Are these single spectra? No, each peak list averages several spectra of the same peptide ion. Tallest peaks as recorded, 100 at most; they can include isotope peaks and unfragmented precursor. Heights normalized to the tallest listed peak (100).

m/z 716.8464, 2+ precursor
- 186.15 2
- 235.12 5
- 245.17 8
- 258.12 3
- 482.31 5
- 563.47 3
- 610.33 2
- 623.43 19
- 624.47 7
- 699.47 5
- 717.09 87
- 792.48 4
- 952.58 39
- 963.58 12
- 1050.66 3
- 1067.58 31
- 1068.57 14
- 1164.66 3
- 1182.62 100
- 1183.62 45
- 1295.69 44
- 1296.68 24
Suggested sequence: HLDDIESPFFGR - 90%
Chemical formula: C65H93N17O20
Monoisotopic mass: 1431.6783 Da
Matched intensity: 72%
Cleavages seen: 5 of 11
Order not shown by the fragments: I5-S7, P8-R12
Ions assigned: [(623.43, "y(5)"), (952.58, "y(8)"), (1067.58, "y(9)"), (1182.62, "y(10)"), (1295.69, "y(11)"), (1050.66, "y(9)-NH3"), (1164.66, "y(10)-H2O"), (792.48, "b(7)-H2O"), (624.47, "y(5)+i"), (1068.57, "y(9)+i"), (1183.62, "y(10)+i"), (1296.68, "y(11)+i")]

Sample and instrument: In terms of species, the sample is from Zea mays. Fragmentation was carried out by HCD. MS2 resolution: low (0.5 m/z tolerance).